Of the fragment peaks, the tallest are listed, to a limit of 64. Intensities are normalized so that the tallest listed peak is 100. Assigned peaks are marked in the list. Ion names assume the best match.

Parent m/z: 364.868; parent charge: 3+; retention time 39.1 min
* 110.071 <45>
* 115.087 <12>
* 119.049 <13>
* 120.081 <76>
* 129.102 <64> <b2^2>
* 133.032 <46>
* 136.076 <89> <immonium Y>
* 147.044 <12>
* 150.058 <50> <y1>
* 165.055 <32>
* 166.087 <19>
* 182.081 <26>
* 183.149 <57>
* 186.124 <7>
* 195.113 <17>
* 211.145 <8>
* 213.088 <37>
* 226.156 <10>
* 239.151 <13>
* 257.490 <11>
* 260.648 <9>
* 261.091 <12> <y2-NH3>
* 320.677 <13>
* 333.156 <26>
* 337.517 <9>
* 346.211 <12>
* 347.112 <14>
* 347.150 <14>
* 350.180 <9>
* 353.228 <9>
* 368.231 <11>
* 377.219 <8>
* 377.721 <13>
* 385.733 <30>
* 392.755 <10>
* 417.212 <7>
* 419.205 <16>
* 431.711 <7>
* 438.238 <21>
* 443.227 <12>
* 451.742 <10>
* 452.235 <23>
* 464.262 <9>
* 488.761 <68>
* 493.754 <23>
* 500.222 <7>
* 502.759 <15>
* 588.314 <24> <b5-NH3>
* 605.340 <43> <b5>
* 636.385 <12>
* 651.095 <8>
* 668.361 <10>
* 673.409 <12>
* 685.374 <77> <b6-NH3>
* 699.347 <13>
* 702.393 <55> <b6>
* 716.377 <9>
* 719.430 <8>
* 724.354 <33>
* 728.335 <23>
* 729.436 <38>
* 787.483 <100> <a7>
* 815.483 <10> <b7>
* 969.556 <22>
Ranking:
1. KKYGQPIQM: 99%
PTMs: none
Formula: C49H81N13O13S
Theoretical neutral mass: 1091.5798 Da
Explained intensity: 34%
Bonds covered: 5 of 8
Protein: Heat shock 70 kDa protein 4L (HSPA4L, O95757)
Measured neutral mass: 1091.582 Da

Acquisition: Sampled organism(s): Homo sapiens. The sample: material: primary tumor tissue (colon); clinical group: colorectal adenocarcinoma; extract: HLA class I peptides (W6/32 immunoprecipitation). The peptides under study were measured in the absence of a protease digestion step. MS/MS acquired on Orbitrap Ascend.